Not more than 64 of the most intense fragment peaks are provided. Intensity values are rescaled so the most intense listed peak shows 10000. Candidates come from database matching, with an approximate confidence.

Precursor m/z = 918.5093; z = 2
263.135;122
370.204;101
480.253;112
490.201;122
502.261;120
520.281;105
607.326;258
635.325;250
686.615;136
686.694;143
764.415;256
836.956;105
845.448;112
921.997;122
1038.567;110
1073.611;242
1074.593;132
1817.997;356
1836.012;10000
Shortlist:
1) LQQAGHKPIVLMGGGTTK | high, 90%
Formula: C80H138N24O23S | Mass error: -2.6 ppm | Matched intensity: 88% | Cleavages seen: 5 of 17 | Protein's organism: Caulobacter vibrioides
Annotation:
370.204: b3+
480.253: b5-H2O+
502.261: y6-H2O+
520.281: y6+
607.326: a6+
635.325: b6+
836.956: b17-NH3++
845.448: b17++
1073.611: y11+
1836.012: precursor+

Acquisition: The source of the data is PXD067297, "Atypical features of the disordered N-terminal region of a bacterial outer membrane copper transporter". The sample originates from Caulobacter vibrioides NA1000. Recorded for this sample: strain: NA1000; medium: PYE. Proteins were subjected to digestion with trypsin. The experiment used timsTOF Pro as its mass spectrometer.